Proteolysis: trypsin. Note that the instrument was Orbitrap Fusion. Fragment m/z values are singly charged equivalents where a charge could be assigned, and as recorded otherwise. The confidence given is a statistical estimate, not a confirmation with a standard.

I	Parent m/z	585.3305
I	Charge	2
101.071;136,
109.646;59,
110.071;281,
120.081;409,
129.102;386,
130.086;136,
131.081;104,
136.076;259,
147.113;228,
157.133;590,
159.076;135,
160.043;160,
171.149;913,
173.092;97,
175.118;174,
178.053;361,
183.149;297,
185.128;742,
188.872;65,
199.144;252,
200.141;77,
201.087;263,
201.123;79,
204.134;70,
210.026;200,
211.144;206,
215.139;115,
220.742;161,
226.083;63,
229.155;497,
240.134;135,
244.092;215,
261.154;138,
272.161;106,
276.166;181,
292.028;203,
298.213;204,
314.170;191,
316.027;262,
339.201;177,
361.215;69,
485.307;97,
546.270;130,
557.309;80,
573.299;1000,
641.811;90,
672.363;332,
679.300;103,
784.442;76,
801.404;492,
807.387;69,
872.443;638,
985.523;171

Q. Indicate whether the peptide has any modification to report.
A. None to report.

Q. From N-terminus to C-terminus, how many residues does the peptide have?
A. Peptide length = 11 residues.

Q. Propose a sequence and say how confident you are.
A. {"ALLAEVPAETR": "99%"}

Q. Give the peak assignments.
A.
157.133	a2
175.118	y1
185.128	b2
276.166	y2
298.213	b3
314.170	int(LAE)
573.299	y5
672.363	y6
801.404	y7
872.443	y8
985.523	y9

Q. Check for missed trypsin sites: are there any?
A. Missed sites: 0.

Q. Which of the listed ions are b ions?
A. b2 and b3.

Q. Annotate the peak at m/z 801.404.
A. That's y7 at m/z 801.404, in other words the last 7 residues (EVPAETR), charge 1+.

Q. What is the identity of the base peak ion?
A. The signal at m/z 573.299 corresponds to y5, namely the last 5 residues (PAETR), charge 1+.